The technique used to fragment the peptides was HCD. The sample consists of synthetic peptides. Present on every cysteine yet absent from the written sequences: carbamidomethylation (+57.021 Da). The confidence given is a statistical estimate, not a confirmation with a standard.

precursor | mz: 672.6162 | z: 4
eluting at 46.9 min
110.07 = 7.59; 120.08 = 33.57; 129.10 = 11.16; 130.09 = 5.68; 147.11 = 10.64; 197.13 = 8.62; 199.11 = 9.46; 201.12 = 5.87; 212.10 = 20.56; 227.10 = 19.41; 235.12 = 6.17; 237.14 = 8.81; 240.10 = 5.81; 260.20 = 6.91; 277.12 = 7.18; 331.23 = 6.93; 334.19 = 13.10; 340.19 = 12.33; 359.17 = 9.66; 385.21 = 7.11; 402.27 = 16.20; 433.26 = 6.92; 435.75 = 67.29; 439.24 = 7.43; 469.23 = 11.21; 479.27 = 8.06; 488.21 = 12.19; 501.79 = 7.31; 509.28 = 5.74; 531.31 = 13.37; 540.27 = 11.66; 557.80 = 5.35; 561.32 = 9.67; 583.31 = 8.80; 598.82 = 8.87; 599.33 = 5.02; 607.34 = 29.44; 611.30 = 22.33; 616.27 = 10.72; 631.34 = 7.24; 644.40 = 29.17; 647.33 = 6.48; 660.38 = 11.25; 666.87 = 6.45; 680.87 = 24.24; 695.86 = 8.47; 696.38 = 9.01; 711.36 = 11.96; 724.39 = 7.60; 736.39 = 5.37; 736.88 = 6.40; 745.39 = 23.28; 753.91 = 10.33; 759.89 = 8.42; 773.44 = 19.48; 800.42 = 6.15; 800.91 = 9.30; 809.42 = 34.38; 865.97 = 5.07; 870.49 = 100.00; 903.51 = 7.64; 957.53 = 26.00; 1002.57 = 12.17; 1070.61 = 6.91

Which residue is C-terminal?
K, lysine.

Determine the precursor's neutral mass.
It comes to 2686.436 Da, via (m/z − 1.00728) × 4.

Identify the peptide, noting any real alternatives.
VPHVQVKDVPNFEQLSPELEAALK [99%]

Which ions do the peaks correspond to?
110.07	imm H
120.08	imm F
129.10	y1-18
130.09	y1-17
147.11	y1
197.13	b2
199.11	PE-28 internal
201.12	LS internal
212.10	PN internal
227.10	PE internal
235.12	PH internal
237.14	HV internal
260.20	y2
277.12	FE internal
331.23	y3
334.19	b3
340.19	PEL internal
359.17	PNF internal
385.21	LEAA internal
402.27	y4
433.26	b4
435.75	y8^2
469.23	PELE internal
479.27	y9^2
488.21	PNFE internal
501.79	b9^2
531.31	y5
540.27	PELEA internal
561.32	b5
598.82	b11-17^2
607.34	b11^2
611.30	PELEAA internal
616.27	PNFEQ internal
644.40	y6
660.38	b6
680.87	b12^2
736.39	b13-18^2
736.88	b13-17^2
745.39	b13^2
773.44	y7
800.42	b14-18^2
800.91	b14-17^2
809.42	b14^2
865.97	b15^2
870.49	y8
903.51	b8
957.53	y9
1002.57	b9
1070.61	y10

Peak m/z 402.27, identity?
That's y4 at m/z 402.27, in other words the last 4 residues (AALK), charge 1+.

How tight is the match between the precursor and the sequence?
The m/z calculates to 672.6155, so the error is +1.0 ppm.

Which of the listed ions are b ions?
b2, b3, b4, b5, b6, b8, b9, b11, b12, b13, b14 and b15.

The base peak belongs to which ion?
The ion at m/z 870.49 is y8, corresponding to the last 8 residues (PELEAALK), charge 1+.